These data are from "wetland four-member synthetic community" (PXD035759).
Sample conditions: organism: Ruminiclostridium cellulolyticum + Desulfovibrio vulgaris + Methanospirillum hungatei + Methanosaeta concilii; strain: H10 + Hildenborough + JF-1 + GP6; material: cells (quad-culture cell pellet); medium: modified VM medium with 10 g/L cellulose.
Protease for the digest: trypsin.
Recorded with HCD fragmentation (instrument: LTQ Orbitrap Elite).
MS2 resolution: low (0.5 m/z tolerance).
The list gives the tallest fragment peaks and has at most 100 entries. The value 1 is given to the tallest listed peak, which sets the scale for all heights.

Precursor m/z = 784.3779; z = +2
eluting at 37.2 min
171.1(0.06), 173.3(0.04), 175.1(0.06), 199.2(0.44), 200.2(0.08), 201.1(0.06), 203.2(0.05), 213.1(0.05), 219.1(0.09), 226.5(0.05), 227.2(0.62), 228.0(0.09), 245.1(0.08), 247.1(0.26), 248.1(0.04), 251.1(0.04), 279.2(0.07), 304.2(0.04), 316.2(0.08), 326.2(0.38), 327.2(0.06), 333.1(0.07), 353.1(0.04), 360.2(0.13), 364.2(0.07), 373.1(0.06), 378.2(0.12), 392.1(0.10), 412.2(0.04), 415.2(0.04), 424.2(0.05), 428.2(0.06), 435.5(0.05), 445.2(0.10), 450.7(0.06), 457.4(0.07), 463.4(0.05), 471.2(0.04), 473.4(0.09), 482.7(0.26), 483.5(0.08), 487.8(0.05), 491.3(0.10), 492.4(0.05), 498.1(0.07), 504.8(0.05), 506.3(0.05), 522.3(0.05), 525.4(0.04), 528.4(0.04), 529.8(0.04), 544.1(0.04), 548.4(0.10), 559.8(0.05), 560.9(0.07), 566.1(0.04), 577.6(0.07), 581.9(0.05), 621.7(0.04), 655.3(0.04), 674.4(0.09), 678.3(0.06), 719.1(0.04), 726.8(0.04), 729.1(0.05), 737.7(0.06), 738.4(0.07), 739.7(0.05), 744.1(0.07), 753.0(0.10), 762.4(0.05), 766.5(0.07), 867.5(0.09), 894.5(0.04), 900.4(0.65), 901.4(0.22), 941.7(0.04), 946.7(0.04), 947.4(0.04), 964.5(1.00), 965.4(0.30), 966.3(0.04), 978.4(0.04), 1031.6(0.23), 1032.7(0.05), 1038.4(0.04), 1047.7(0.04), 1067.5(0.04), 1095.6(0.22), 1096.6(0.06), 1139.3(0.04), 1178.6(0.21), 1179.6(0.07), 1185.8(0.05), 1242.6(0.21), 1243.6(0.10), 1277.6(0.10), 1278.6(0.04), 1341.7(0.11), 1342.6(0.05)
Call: IIVFMPEGM[Oxidation]TEER 0.99
Modified residues: oxidation on M9
Elemental formula: C68H110N16O22S2
Monoisotopic mass: 1566.7422 Da
Mass error: -0.6 ppm
Matched intensity: 41%
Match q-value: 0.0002
Protein: Pyridoxal-5'-phosphate-dependent protein beta subunit (Ccel_0413, B8I5Y0)
Species: Ruminiclostridium cellulolyticum
Precursor neutral mass: 1566.741 Da
Stretches of unproven order: G8-E11
Explained peaks:
175.1,y1
199.2,a2
227.2,b2
304.2,y2
326.2,b3
473.4,b4
482.7,y8++
548.4,y9++
738.4,y6
867.5,y7
964.5,y8
965.4,y8 isotope
1095.6,y9
1096.6,y9 isotope
1242.6,y10
1243.6,y10 isotope
1341.7,y11
1342.6,y11 isotope